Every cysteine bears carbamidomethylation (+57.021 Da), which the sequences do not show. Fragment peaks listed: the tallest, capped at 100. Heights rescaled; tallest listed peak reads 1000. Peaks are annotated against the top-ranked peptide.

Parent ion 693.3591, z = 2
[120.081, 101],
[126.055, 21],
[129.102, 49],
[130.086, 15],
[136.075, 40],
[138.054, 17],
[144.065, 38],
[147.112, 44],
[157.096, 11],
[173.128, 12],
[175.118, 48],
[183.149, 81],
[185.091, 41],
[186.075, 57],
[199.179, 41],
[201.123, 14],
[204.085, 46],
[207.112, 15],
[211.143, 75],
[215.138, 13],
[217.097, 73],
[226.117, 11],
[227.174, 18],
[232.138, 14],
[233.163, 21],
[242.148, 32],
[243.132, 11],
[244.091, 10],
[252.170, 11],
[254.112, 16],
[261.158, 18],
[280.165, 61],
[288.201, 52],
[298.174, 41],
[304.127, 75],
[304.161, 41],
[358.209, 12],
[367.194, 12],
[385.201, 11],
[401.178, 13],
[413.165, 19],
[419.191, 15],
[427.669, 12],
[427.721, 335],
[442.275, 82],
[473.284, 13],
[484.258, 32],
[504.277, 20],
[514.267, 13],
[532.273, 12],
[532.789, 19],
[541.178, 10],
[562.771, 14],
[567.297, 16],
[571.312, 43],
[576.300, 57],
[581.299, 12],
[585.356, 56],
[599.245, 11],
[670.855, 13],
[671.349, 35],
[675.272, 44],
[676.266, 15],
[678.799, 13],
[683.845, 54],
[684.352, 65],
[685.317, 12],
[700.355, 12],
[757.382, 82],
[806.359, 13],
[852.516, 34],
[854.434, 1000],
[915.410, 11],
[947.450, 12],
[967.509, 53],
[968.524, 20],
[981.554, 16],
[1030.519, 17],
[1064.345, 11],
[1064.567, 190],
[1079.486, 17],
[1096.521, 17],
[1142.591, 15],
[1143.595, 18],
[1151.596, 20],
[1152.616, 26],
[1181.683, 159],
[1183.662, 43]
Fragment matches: {"imm. F": 120.081, "int SP-CO": 157.096, "y1+": 175.118, "int PL-CO": 183.149, "int SP": 185.091, "a2+": 207.112, "int PL": 211.143, "b2-H2O+": 217.097, "y2+": 232.138, "int SPL-H2O": 280.165, "int SPL": 298.174, "b3-H2O+": 304.127, "b4-H2O+": 401.178, "int PGEE": 413.165, "b4+": 419.191, "y8++": 427.721, "y4+": 442.275, "y9++": 484.258, "a5+": 504.277, "b5-H2O+": 514.267, "b5+": 532.273, "y10++": 532.789, "y11-H2O++": 567.297, "y5+": 571.312, "y11++": 576.300, "p-H2O++": 684.352, "y6+": 700.355, "y7+": 757.382, "y8+": 854.434, "y9+": 967.509, "y10+": 1064.567, "y11+": 1151.596}
Proposed peptides:
1. FSSPLPGEEPIGR [0.99]
Modified residues: none
Molecular formula: C62H96N16O20
Calculated mass: 1384.6987 Da
Error: +3.6 ppm
Protein: E3 ubiquitin-protein ligase TRIP12 (TRIP12, Q14669)
Position in protein: 1194-1206
Organism: Homo sapiens
Observed mass: 1384.704 Da

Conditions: Derived from Homo sapiens. Sample conditions: run type: fraction series; strain: HEK293; material: cells; fraction: 09. Peptide fragmentation: HCD.